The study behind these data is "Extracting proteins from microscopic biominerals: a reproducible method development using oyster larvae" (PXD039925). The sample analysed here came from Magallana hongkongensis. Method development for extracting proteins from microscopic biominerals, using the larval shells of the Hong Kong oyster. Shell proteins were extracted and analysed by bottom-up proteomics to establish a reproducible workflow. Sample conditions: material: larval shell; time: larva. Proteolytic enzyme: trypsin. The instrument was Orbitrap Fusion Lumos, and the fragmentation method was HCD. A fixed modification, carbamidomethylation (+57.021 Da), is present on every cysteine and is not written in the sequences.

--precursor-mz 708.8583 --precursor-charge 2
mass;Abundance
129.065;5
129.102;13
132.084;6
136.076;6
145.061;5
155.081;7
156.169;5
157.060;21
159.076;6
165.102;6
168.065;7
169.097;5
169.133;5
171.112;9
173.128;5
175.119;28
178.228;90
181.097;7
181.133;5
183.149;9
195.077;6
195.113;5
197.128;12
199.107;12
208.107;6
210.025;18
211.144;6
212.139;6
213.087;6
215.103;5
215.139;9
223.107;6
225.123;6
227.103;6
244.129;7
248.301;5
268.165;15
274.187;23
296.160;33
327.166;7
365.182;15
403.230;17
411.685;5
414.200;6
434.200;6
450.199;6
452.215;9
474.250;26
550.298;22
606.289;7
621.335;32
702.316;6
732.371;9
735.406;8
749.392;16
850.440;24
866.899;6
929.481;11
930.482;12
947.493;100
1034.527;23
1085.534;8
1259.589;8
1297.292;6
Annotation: 159.076: internal-AS; 171.112: internal-PT-CO; 175.119: y1; 181.097: internal-PT-H2O; 197.128: a2; 199.107: internal-PT; 225.123: b2; 268.165: a3; 274.187: y2; 296.160: b3; 327.166: internal-PTQ; 365.182: b4-H2O; 403.230: y3; 414.200: internal-SPTQ; 452.215: b5-H2O; 474.250: y8++; 550.298: y4; 621.335: y5; 732.371: y6-NH3; 749.392: y6; 850.440: y7; 929.481: y8-H2O; 930.482: y8-H2O isotope; 947.493: y8; 1034.527: y9
Peptide candidates: {"(pyro)-QLASSPTQAFEVR": "confident"}
Modified residues: cyclisation to pyroglutamate on the N-terminus
Elemental formula: C62H97N17O21
Precursor error: -1.7 ppm
Matched intensity: 57%
Order not shown by the fragments: Q1-L2